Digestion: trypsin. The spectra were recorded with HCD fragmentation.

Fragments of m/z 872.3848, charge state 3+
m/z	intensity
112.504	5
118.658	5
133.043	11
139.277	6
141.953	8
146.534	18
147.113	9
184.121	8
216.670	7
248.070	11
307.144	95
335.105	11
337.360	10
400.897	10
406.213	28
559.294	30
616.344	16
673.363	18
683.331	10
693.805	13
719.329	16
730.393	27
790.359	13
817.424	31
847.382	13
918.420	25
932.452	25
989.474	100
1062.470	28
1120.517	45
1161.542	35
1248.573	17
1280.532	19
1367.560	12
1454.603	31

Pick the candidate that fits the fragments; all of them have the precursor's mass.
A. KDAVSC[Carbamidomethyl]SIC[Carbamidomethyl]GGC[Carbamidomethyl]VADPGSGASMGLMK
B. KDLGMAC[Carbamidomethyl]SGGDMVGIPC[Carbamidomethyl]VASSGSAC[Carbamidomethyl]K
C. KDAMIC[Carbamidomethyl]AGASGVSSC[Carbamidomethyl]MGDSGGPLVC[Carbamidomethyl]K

Choice C, KDAMIC[Carbamidomethyl]AGASGVSSC[Carbamidomethyl]MGDSGGPLVC[Carbamidomethyl]K. The b and y ions that match come to 1 for A, 2 for B and 18 for C.

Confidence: 99%
What each peak is: 133.043: imm C(cam); 147.113: y(1); 248.070: int. SC[Carbamidomethyl]; 307.144: y(2); 335.105: int. SSC[Carbamidomethyl]; 406.213: y(3); 559.294: b(5); 616.344: y(5); 719.329: b(6); 730.393: y(7); 790.359: b(7); 817.424: y(8); 847.382: b(8); 918.420: b(9); 932.452: y(9); 989.474: y(10); 1062.470: b(11); 1120.517: y(11); 1161.542: b(12); 1248.573: b(13); 1454.603: y(14)